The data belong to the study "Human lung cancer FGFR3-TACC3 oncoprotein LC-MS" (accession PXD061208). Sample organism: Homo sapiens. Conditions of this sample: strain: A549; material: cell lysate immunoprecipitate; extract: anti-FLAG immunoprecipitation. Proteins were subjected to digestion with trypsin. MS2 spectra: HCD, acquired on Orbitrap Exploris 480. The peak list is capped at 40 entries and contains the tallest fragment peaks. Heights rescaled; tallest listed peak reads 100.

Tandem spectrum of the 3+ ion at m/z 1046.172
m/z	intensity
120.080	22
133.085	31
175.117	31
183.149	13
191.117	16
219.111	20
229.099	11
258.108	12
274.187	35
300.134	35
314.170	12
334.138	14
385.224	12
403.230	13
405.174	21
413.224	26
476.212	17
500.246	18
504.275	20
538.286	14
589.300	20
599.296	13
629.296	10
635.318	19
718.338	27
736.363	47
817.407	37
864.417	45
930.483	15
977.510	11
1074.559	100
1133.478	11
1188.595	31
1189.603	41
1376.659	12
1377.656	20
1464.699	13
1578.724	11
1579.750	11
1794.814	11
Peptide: AFADALEVIPMALSENSGMNPIQTMTEVR picked at isotope +1 (prob. 50%) or AFADALEVIPMALSENSGMN[+0.9840]PIQTMTEVR (prob. 25%) or AFADALEVIPMALSEN[+0.9840]SGMNPIQTMTEVR (prob. 10%)
Protein: T-complex protein 1 subunit epsilon (CCT5, P48643) | Residues: 450-478 | Observed mass: 3135.494 Da (M+1 peak)
Peak labels under the best match: 175.117 y1+ | 274.187 y2+ | 403.230 y3+ | 504.275 y4+ | 635.318 y5+ | 736.363 y6+ | 864.417 y7+ | 977.510 y8+ | 1074.559 y9+ | 1188.595 y10+ | 1376.659 y12+ | 219.111 b2+ | 405.174 b4+ | 476.212 b5+ | 589.300 b6+ | 718.338 b7+ | 817.407 b8+ | 930.483 b9+ | 385.224 y3-H2O+ | 191.117 a2+ | 229.099 int(PM) | 258.108 int(ADA) | 300.134 int(PMA) | 314.170 int(ALE) | 334.138 int(FAD) | 629.296 int(PMALSE) | 120.080 imm. F | 1189.603 y10+ M+1 | 1377.656 y12+ M+1